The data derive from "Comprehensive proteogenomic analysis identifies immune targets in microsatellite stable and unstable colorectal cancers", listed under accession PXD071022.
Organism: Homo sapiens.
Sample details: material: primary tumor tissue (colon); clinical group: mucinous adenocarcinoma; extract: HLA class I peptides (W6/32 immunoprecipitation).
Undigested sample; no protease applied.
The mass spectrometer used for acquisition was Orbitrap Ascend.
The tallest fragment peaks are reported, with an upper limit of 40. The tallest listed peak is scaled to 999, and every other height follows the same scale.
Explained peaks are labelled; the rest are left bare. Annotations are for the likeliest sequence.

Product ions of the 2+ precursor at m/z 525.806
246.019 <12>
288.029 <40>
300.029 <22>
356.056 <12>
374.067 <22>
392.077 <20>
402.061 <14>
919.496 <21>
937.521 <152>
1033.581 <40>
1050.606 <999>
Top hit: no confident match